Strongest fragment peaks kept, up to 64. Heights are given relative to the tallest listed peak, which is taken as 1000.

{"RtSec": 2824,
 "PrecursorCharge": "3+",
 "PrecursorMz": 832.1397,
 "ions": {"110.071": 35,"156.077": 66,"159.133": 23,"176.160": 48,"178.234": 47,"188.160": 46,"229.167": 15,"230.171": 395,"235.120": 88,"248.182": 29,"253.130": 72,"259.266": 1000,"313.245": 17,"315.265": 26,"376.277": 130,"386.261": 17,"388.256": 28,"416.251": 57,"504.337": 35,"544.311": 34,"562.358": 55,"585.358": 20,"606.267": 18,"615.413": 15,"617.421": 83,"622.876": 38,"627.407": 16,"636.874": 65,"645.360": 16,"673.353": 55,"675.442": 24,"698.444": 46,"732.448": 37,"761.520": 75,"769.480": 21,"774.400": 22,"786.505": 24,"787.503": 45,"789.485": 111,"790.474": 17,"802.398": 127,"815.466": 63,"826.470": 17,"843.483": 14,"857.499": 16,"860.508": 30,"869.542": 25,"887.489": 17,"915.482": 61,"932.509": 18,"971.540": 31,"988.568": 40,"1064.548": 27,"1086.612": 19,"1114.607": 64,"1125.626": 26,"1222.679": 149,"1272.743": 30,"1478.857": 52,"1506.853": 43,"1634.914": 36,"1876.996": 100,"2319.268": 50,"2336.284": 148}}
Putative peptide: (tmt)-WQEEIK(tmt)PHQQDLQK(tmt) [99%]
Chemical formula: C104[13C]12H183N26[15N]3O31; Monoisotopic mass: 2493.3948 Da; Bonds covered: 13 of 13; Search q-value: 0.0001; Organism: Bacillus subtilis; Precursor neutral mass: 2493.397 Da; Stretches of unproven order: none
Identified fragments: 110.071 [imm(H)] | 230.171 [cleaved tag] | 376.277 [y1+] | 388.256 [a1+] | 416.251 [b1+] | 504.337 [y2+] | 544.311 [b2+] | 606.267 [int(PHQQD)] | 617.421 [y3+] | 636.874 [b6++] | 645.360 [a3+] | 673.353 [b3+] | 732.448 [y4+] | 774.400 [a4+] | 790.474 [y9++] | 802.398 [b4+] | 826.470 [parent-NH3+++] | 843.483 [y5-NH3+] | 860.508 [y5+] | 887.489 [a5+] | 915.482 [b5+] | 971.540 [y6-NH3+] | 988.568 [y6+] | 1125.626 [y7+] | 1222.679 [y8+] | 1272.743 [b6+] | 1478.857 [a8+] | 1506.853 [b8+] | 1634.914 [b9+]

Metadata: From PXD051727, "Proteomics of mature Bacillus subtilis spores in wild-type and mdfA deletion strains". Derived from Bacillus subtilis PY79. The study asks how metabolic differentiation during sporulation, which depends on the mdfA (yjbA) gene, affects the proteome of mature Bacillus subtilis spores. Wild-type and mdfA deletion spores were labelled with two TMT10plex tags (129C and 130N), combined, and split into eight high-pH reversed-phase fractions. The sample: strain: PY79; material: mature spores; extract: high pH reversed-phase peptide fraction; fraction: 4. Proteins were proteolysed with trypsin. MS instrument: Orbitrap Fusion.